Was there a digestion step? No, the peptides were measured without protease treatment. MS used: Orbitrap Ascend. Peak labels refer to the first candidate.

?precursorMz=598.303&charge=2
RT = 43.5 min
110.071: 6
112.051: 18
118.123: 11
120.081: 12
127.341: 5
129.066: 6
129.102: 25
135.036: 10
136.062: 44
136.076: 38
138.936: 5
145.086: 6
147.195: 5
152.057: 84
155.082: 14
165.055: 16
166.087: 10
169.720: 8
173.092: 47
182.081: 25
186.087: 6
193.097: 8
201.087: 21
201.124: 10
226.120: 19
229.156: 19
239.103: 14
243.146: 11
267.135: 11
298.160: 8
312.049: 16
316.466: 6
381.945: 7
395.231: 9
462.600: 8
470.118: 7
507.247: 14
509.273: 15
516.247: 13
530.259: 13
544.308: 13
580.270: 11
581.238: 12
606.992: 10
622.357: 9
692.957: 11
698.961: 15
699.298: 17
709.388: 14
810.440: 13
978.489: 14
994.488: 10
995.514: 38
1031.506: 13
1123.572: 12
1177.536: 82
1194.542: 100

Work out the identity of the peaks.
166.087  y1
267.135  y2
395.231  y3
509.273  y4
622.357  y5
709.388  y6
810.440  y7
995.514  y9
201.087  b2
978.489  y9-NH3
507.247  b10-NH3^2
173.092  a2
120.081  imm(F)

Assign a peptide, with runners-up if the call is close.
AEGQTSINKTF, almost certain, 99%

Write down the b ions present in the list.
b2.

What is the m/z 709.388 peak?
It is y6 at m/z 709.388: the last 6 residues (SINKTF), charge 1+.

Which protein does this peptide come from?
Histone-lysine N-methyltransferase NSD3 (NSD3, Q9BZ95), residues 1027 to 1037.